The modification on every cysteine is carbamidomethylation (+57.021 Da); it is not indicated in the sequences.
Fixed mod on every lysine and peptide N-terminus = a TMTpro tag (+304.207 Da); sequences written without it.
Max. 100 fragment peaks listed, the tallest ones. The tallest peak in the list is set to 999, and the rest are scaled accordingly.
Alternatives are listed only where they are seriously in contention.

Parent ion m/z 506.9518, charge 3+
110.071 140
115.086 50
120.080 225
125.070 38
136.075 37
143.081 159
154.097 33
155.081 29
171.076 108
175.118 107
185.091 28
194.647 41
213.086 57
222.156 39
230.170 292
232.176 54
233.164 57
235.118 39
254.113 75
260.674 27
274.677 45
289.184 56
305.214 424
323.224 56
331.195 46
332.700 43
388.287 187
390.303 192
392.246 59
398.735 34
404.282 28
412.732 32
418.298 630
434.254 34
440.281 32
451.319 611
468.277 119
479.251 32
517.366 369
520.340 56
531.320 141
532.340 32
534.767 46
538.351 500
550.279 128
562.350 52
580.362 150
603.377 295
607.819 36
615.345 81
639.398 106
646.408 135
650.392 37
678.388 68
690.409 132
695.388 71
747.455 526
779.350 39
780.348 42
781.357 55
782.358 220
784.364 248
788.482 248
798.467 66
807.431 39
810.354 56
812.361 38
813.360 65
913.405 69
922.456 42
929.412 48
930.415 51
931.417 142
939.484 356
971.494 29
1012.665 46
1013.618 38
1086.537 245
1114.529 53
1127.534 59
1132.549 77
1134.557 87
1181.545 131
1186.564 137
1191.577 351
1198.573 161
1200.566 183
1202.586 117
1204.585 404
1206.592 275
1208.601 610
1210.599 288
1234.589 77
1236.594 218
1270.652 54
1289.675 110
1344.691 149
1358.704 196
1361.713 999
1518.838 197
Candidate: SRFEDEK
Assignment confidence: 90%
Elemental formula: C54[13C]14H109N13[15N]4O21 | Monoisotopic mass: 1517.8335 Da | Precursor mass error: +0.0 ppm | Explained intensity: 18% | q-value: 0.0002 | Precursor neutral mass: 1517.834 Da | Order not shown by the fragments: F3-E4
Peak annotations: 451.32 [y1] | 580.36 [y2] | 695.39 [y3] | 971.49 [y5] | 392.25 [b1] | 274.68 [b2++] | 412.73 [b4++] | 939.48 [b5] | 534.77 [b6++] | 562.35 [y2-H2O] | 531.32 [b2-NH3] | 678.39 [b3-NH3] | 807.43 [b4-NH3] | 922.46 [b5-NH3] | 1518.84 [prec] | 120.08 [imm. F] | 305.21 [tag ion]

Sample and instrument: In terms of species, the sample is from Mus musculus. Recorded for this sample: material: chondrocytes; extract: total protein (unenriched); fraction: 10. Digestion: trypsin. Measured on Orbitrap Fusion Lumos.